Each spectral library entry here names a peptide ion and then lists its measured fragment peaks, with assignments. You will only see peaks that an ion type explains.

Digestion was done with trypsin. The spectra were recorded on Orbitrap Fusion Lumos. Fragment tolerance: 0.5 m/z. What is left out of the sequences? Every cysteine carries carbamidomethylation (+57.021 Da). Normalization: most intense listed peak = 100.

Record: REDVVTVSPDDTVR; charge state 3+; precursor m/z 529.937
341.9	19	b6-H2O^2
350.8	10	b6^2
351.9	43	y6^2
375.4	9	y3
391.4	8	b7-H2O^2
395.5	17	y7^2
401.3	9	b3
443.8	6	b8^2
490.5	55	y4
500.4	29	b4
524.0	10	p-H2O^3
571.4	8	a5
587.4	5	y5-H2O
599.4	39	b5
605.4	36	y5
672.5	6	a6
682.4	58	b6-H2O
684.4	5	y6-H2O
700.5	56	b6
702.4	100	y6
771.4	15	y7-H2O
781.5	4	b7-H2O
789.4	75	y7
799.5	31	b7
868.5	7	b8-H2O
886.5	18	b8
888.5	23	y8
989.5	15	y9
How sure: very high

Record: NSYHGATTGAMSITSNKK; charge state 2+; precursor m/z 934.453
389.3	6	y3
474.3	9	a4
476.3	11	y4
502.2	25	b4
559.3	15	b5
577.3	18	y5
602.4	6	a6
630.3	13	b6
684.0	11	y14^2
690.4	8	y6
713.4	12	b7-H2O
731.3	14	b7
752.6	66	y15^2
760.4	8	y7-NH3
777.5	16	y7
814.4	9	b8-H2O
834.1	15	y16^2
877.7	11	y17^2
890.5	9	y8-H2O
908.6	16	y8
925.8	66	p-H2O^2
960.5	18	b10
979.6	6	y9
1036.6	22	y10
1091.5	16	b11
1137.6	23	y11
1150.5	6	a12
1160.6	13	b12-H2O
1178.6	16	b12
1220.8	6	y12-H2O
1238.7	38	y12
1273.6	13	b13-H2O
1291.6	18	b13
1309.8	21	y13
1348.7	19	y14-H2O
1366.8	100	y14
1374.7	9	b14-H2O
1392.7	11	b14
1461.8	6	b15-H2O
1503.8	28	y15
1575.8	6	b16-H2O
1593.8	11	b16
How sure: very high

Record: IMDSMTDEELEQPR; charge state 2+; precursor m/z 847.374
217.2	18	a2
245.2	7	b2
255.2	3	y2-NH3
272.3	13	y2
360.2	8	b3
400.4	14	y3
419.3	3	a4
429.3	5	b4-H2O
447.2	10	b4
529.4	13	y4
642.4	18	y5
661.4	3	b6-H2O
679.3	3	b6
753.4	4	y6-H2O
771.5	20	y6
882.5	6	y7-H2O
900.5	31	y7
997.5	4	y8-H2O
1015.5	48	y8
1052.4	4	b9
1098.6	8	y9-H2O
1116.6	100	y9
1165.6	3	b10
1229.7	4	y10-H2O
1247.6	35	y10
1276.6	3	b11-H2O
1316.7	6	y11-H2O
1334.6	44	y11
1431.7	15	y12-H2O
1449.7	95	y12
1562.7	3	y13-H2O
1580.7	16	y13
How sure: very high

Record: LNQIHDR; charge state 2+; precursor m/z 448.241
175.1	18	y1
211.2	8	b2-NH3
228.1	18	b2
290.2	15	y2
334.8	16	y5^2
356.2	31	b3
391.8	57	y6^2
410.2	14	y3-NH3
427.2	82	y3
439.5	39	p-H2O^2
469.3	24	b4
540.3	83	y4
589.3	10	b5-NH3
650.4	10	y5-H2O
668.4	100	y5
782.4	60	y6
How sure: very high